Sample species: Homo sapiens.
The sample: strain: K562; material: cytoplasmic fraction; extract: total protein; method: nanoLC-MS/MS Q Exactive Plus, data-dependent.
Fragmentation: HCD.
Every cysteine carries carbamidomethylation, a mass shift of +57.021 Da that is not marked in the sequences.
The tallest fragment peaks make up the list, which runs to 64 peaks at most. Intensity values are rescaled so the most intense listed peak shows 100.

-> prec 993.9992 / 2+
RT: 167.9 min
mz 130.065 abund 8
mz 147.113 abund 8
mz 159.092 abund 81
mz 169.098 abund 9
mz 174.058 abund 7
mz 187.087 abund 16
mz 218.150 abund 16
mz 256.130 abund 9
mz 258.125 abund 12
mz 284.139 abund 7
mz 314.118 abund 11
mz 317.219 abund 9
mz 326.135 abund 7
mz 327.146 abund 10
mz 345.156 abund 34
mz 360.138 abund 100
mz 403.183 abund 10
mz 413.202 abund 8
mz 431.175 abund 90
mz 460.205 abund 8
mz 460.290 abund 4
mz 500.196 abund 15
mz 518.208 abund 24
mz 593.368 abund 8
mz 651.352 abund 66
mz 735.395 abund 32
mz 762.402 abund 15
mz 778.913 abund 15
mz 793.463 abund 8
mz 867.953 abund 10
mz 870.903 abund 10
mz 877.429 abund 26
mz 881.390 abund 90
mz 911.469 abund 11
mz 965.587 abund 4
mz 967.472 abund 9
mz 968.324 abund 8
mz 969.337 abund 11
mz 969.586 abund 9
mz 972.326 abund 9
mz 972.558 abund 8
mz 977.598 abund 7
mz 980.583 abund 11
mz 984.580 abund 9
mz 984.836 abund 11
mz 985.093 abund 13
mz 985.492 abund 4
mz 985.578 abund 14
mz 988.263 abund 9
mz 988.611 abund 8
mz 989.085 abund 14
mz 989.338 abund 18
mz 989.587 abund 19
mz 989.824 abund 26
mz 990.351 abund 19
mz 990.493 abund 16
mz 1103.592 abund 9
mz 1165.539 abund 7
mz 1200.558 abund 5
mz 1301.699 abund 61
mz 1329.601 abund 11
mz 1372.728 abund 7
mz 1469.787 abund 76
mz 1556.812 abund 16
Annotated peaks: 147.113 y1; 159.092 imm W; 169.098 PA internal; 174.058 b1; 218.150 y2; 256.130 ASP internal; 258.125 WA internal; 317.219 y3; 327.146 WAS-H2O internal; 345.156 WAS internal; 360.138 b2; 403.183 a3; 431.175 b3; 500.196 b4-H2O; 518.208 b4; 593.368 PAPTLI internal; 651.352 y13²⁺; 735.395 y15²⁺; 762.402 y8; 778.913 y16²⁺; 877.429 y9; 985.492 prec-NH3²⁺; 1103.592 y11; 1301.699 y13; 1372.728 y14; 1469.787 y15; 1556.812 y16
Putative IDs:
- [+42.0106]-MWASPAPTLIDSGDSVVAK	confident
Modified residues: acetylation on the N-terminus
Elemental formula: C88H139N21O29S
Theoretical neutral mass: 1985.9768 Da
Mass error: +3.5 ppm
Share of listed intensity explained: 62%
Cleavages seen: 12 of 18
Species: Homo sapiens
Precursor neutral mass: 1985.984 Da
Order not fixed by the main ion series: P7-T8, S12-V16